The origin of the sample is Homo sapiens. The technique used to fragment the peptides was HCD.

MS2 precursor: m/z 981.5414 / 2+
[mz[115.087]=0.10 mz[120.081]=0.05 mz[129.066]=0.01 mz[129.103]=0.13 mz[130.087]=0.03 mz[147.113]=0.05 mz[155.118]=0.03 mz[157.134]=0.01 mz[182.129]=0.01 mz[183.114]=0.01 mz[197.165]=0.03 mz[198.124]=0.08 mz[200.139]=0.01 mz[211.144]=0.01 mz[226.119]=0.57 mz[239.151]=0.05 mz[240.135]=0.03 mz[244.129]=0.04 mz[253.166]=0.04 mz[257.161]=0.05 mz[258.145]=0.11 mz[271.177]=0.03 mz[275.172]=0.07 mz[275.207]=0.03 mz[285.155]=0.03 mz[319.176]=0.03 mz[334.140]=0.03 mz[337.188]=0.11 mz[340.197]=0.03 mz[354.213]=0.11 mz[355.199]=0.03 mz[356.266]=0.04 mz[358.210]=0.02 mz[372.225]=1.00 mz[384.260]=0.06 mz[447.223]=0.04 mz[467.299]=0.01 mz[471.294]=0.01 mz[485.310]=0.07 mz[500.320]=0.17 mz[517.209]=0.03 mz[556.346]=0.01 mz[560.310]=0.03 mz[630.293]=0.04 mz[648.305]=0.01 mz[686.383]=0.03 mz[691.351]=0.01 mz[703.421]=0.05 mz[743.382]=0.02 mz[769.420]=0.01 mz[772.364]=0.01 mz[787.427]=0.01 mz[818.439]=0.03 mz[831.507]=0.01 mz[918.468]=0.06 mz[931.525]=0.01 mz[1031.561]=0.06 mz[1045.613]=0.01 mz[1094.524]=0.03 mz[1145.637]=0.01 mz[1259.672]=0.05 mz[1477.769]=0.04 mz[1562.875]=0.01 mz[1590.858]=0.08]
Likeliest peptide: KAALSGGTTMIIDFAIPQK, high
Modified residues: none
Monoisotopic mass: 1961.0656 Da
Share of listed intensity explained: 76%
Protein match: Dihydropyrimidinase (DPYS, Q14117)
Position in protein: 88-106
Precursor neutral mass: 1961.068 Da
Matched peaks:
120.08  F immonium
129.10  y1-H2O
130.09  y1-NH3
147.11  y1
182.13  b2-H2O
183.11  b2-NH3
198.12  internal PQ-CO
200.14  b2
211.14  internal IP
226.12  internal PQ
253.17  b3-H2O
257.16  y2-H2O
258.15  y2-NH3
271.18  b3
275.17  y2
334.14  internal DFA
354.21  y3-H2O
355.20  y3-NH3
356.27  a4
372.23  y3
384.26  b4
447.22  internal IDFA
467.30  y4-H2O
471.29  b5
485.31  y4
556.35  y5
686.38  b8
703.42  y6
769.42  b9-H2O
787.43  b9
818.44  y7
918.47  b10
931.53  y8
1031.56  b11
1259.67  b13
1477.77  b15
1590.86  b16